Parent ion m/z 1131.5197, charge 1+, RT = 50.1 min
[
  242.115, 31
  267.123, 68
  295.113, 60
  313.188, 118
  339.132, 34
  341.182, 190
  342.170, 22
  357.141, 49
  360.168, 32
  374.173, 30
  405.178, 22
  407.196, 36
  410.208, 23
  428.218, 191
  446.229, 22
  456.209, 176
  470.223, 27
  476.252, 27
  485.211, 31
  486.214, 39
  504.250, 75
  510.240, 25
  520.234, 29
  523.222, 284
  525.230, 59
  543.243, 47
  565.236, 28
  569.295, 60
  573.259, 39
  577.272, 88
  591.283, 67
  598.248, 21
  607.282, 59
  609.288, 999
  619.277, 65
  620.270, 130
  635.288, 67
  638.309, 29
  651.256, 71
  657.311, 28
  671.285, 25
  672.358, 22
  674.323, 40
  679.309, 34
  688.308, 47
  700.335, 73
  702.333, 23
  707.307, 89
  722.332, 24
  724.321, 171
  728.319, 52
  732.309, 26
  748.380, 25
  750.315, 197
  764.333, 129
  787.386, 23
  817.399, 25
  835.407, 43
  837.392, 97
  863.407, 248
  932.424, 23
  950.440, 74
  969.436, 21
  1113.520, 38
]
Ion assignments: y6 = 609.288, y7 = 724.321, y8 = 837.392, b2 = 295.113, b4 = 523.222, b5 = 620.270, b6 = 707.307, b7 = 764.333, b8 = 863.407, b9 = 950.440, y4-H2O = 407.196, y6-H2O = 591.283, b9-H2O = 932.424, a2 = 267.123, a6 = 679.309, a8 = 835.407, precursor-H2O = 1113.520, internal-PSG = 242.115, internal-PSGV = 341.182, internal-DPSG = 357.141, internal-PSGVS = 428.218
Top candidate: YMIDPSGVSY - high
Modifications: none
Intensity explained: 60%
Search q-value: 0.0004
From protein: Proteasome subunit alpha type-3 (PSMA3, P25788)

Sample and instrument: Source organism: Homo sapiens. Recorded for this sample: material: pancreatic islets; clinical group: non-diabetic donor; treatment: none (untreated); extract: HLA class I-bound peptides (W6/32 immunoprecipitation). The experiment did not involve protease digestion of the sample. Data acquired on timsTOF SCP.